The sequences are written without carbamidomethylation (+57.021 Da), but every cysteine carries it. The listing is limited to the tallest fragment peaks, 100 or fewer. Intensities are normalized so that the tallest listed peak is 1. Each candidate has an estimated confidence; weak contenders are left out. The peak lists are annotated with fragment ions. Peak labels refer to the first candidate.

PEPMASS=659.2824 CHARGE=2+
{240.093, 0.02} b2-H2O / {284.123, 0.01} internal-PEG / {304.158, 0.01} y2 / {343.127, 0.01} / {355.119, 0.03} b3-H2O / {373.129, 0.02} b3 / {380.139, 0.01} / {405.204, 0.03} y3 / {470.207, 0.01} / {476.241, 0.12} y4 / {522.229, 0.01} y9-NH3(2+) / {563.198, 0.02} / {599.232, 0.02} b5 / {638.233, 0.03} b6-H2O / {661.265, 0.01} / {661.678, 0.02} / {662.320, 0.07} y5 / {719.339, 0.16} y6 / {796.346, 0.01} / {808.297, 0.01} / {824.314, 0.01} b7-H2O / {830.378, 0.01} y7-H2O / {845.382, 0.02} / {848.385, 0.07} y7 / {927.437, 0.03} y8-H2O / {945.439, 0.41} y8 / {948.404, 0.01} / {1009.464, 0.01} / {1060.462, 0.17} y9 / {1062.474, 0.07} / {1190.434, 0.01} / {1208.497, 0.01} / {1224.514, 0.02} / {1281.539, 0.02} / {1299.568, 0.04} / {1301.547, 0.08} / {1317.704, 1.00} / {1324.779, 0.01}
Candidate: EQDPEGWATER 0.99
Elemental formula: C55H80N16O22
Calculated mass: 1316.5633 Da
Mass error: -9.9 ppm
Matched intensity: 47%
Cleavages seen: 8 of 10
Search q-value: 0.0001
From protein: Actin-like ATPase domain-containing protein (PDIGIT_LOCUS13669, A0A9W4UPE7)
Taxon: Periconia digitata
Precursor neutral mass: 1316.550 Da
Residues the ladder does not order: E1-Q2, E10-R11

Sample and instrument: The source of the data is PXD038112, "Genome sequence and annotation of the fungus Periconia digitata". The sample material stems from Periconia digitata. Conditions of this sample: strain: Y3 (CNCM I-4278); material: mycelium. Proteins were cut into peptides with trypsin. Data were collected on timsTOF Pro.